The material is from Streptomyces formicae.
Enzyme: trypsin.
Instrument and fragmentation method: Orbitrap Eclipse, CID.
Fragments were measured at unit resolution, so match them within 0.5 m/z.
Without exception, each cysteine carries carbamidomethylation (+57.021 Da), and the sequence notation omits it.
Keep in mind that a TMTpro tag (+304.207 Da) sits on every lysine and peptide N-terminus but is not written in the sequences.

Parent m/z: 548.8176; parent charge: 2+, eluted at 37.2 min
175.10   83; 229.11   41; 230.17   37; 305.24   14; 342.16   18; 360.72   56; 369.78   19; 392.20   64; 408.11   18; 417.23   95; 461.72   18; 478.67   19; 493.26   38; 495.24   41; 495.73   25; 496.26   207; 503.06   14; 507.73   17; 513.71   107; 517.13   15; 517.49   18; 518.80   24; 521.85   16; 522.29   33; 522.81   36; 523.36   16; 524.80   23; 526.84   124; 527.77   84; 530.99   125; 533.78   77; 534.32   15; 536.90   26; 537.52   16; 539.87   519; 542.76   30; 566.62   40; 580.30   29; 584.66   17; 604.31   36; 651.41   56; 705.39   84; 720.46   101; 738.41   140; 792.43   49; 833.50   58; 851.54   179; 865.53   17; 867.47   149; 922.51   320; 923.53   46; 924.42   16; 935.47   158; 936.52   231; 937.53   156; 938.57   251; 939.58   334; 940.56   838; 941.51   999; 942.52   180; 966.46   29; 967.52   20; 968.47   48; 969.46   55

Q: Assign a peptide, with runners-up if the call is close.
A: STSASLAR (confident, 99%)

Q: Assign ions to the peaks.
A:
| m/z | ion |
|---|---|
| 175.10 | y1 |
| 604.31 | y6 |
| 705.39 | y7 |
| 392.20 | b1 |
| 493.26 | b2 |
| 580.30 | b3 |
| 651.41 | b4 |
| 738.41 | b5 |
| 851.54 | b6 |
| 922.51 | b7 |
| 229.11 | y2-NH3 |
| 720.46 | b5-H2O |
| 833.50 | b6-H2O |
| 539.87 | p-H2O^2 |
| 923.53 | b7 13C |

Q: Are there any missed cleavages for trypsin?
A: No missed cleavages.

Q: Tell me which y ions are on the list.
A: y1, y6 and y7.

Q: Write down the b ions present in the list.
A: b1, b2, b3, b4, b5, b6 and b7.

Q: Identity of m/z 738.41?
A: m/z 738.41 = b5; the first 5 residues (STSAS), charge 1+.